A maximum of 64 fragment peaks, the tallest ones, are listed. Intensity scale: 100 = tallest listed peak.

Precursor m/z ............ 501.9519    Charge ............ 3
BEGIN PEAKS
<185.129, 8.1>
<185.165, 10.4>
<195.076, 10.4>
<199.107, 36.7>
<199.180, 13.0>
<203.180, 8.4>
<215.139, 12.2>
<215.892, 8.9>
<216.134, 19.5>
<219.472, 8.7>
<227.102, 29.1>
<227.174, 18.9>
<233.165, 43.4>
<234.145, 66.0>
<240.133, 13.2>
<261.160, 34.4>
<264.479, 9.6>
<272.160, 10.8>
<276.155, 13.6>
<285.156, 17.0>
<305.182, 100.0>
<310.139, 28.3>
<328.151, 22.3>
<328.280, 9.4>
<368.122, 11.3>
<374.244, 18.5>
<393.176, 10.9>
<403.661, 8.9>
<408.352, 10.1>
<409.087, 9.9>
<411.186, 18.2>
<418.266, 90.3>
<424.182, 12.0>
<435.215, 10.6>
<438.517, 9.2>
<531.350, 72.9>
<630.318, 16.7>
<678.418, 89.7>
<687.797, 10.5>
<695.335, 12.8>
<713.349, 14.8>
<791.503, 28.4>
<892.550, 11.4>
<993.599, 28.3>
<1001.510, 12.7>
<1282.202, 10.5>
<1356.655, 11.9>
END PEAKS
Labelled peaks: {"y2": 234.145, "y3": 305.182, "y4": 418.266, "y5": 531.350, "y6": 678.418, "y7": 791.503, "y8": 892.550, "y9": 993.599, "b3": 285.156, "b7": 713.349, "y2-H2O": 216.134, "b7-H2O": 695.335, "internal IA": 185.129, "internal PE-CO": 199.107, "internal II-CO": 199.180, "internal TL": 215.139, "internal PE": 227.102, "internal II": 227.174, "internal LF-CO": 233.165, "internal LF": 261.160, "internal IAS": 272.160, "internal PET-H2O": 310.139, "internal PET": 328.151, "internal LFI": 374.244}
Best hit: GLNPETTLFIIASK (near certain)
Mods: none
Elemental formula: C69H114N16O21
Precursor mass error: -0.4 ppm
Explained intensity: 76%
Cleavages seen: 9 of 13
From protein: Glucose-6-phosphate isomerase (pgi, Q8KDQ7)
Protein positions: 192-205
Species: Chlorobaculum tepidum
Neutral mass: 1502.834 Da
Residues the ladder does not order: G1-N3, P4-E5, S13-K14

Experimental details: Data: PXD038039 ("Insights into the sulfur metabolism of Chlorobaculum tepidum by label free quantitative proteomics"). The specimen is from Chlorobaculum tepidum TLS. The sample: material: whole cell lysate; time: 40 hours post incubation. The proteins had been digested by trypsin. Fragmentation mode: HCD.